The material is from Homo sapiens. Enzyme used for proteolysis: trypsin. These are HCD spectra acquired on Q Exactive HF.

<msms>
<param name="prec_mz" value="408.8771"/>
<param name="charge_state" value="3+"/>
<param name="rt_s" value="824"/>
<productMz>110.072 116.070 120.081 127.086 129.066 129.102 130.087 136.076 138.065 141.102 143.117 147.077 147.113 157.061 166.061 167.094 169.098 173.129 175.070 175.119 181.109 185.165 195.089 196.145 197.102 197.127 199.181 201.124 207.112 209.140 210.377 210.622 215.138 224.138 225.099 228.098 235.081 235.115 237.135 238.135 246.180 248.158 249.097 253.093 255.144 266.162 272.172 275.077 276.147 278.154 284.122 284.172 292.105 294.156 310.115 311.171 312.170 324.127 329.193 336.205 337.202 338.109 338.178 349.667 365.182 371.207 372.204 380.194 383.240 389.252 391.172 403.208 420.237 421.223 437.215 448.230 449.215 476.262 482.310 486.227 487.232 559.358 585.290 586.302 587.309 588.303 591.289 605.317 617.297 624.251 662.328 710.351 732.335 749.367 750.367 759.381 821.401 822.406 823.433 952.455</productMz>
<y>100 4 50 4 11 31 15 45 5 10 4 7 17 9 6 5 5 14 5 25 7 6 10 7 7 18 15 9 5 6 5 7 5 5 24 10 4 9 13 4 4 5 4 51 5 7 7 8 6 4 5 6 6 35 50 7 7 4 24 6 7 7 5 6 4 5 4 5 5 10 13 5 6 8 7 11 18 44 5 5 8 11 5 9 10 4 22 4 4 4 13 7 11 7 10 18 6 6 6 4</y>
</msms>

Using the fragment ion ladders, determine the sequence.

A precursor at m/z 408.8771 with charge 3+ means a neutral mass of 1223.609 Da.

y series | from C-terminus | start H2O + H+ (19.018):
y1 175.119: +156.101 = R
y2 272.172: +97.053 = P
y3 329.193: +57.021 = G
y4 476.262: +147.069 = F
y5 591.289: +115.027 = tentatively D
y6 662.328: +71.039 = A
y7 759.381: +97.053 = P
The whole peptide (MH+) lies 465.24 above the last y ion, matching a gap, left open

What the steps support is (465.24 Da)PA(115.027 Da)FGPR; they leave the rest open.

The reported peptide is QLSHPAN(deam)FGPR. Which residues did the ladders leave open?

The gap of 465.24 is QLSH, calculated 465.234.
The gap of 115.027 is N(deam), calculated 115.027.
The whole peptide comes to 1223.605 Da, against 1223.609 measured.

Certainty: 99%
Peak annotations: 110.072 Imm-H, 120.081 Imm-F, 175.119 y1, 224.138 b2-H2O, 255.144 y2-NH3, 272.172 y2, 311.171 b3-H2O, 312.170 y3-NH3, 329.193 y3, 380.194 y7²⁺, 448.230 b4-H2O, 449.215 b4-NH3, 476.262 y4, 591.289 y5, 662.328 y6, 732.335 b7-NH3, 749.367 b7, 759.381 y7